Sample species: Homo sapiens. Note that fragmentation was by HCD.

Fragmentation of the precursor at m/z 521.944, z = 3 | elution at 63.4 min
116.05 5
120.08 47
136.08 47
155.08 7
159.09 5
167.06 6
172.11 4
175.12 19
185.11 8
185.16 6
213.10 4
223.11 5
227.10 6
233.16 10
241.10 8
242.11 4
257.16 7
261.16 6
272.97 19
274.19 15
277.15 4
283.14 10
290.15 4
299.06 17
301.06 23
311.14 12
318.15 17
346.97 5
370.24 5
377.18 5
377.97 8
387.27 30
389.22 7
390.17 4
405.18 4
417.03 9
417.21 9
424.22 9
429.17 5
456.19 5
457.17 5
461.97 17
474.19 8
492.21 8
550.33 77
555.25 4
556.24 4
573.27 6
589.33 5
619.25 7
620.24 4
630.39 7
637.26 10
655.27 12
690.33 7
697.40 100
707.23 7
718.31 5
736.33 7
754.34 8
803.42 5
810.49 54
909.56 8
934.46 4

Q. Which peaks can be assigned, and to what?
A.
  120.08 imm(F)
  136.08 imm(Y)
  155.08 internal PG
  175.12 y1
  223.11 a2
  233.16 internal LF-28
  242.11 internal SPG
  257.16 y2-17
  261.16 internal LF
  274.19 y2
  277.15 internal YL
  283.14 internal FY-28
  311.14 internal FY
  318.15 internal PGY
  370.24 y3-17
  387.27 y3
  405.18 internal SPGY
  417.21 internal PGYV
  424.22 internal LFY
  492.21 b5
  550.33 y4
  637.26 b6-18
  655.27 b6
  697.40 y5
  736.33 b7-18
  754.34 b7
  810.49 y6
  909.56 y7

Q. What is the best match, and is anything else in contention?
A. YSSPGYVLFYLVR
Certainty: confident

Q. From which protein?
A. Protein FAN (NSMAF, Q92636), residues 392 to 404.

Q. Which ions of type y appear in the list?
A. y1, y2, y3, y4, y5, y6 and y7.

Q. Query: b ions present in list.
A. b5, b6 and b7.

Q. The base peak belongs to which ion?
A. That peak, m/z 697.40, is y5: the last 5 residues (FYLVR), charge 1+.